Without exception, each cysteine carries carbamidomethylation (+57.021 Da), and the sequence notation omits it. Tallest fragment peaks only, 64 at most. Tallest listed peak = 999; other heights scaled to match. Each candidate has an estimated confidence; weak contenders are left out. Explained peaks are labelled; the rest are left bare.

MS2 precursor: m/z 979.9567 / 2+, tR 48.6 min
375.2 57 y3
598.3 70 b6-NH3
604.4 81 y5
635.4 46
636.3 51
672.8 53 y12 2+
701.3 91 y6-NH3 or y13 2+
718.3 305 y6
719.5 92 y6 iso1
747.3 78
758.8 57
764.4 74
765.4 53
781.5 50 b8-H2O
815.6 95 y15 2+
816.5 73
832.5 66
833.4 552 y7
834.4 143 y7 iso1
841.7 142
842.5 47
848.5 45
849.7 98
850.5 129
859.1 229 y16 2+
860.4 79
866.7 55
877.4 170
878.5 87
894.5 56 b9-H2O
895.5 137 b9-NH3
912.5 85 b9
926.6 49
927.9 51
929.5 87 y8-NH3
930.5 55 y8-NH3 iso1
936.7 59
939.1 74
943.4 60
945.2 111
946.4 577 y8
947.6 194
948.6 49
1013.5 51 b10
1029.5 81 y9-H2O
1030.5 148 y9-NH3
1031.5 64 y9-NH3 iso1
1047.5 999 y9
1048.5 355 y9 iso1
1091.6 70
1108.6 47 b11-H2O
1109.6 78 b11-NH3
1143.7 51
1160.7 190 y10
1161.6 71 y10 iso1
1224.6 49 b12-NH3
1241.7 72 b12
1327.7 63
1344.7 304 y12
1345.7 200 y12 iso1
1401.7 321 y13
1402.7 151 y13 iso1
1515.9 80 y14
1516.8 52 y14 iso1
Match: IESNNGPSLTLDNNDNNK - 99%
Formula: C78H127N25O34 | Theoretical neutral mass: 1957.8977 Da | Mass error: +0.6 ppm | Bonds covered: 12 of 17 | Protein: DUF1410 domain-containing protein (mhp447, Q600K8) | Neutral mass: 1957.899 Da

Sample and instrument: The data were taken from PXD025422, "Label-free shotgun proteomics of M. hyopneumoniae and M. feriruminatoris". Organisms in this study: Mesomycoplasma hyopneumoniae 232 and Mycoplasma feriruminatoris. Experimental condition: strain: 232; material: cells; medium: Hayflick medium without glucose with 0.5% sodium pyruvate; time: 48 h growth. The peptides come from proteins digested with trypsin. The instrument was LTQ Orbitrap Velos, and the fragmentation method was CID. Fragment tolerance: 0.5 m/z.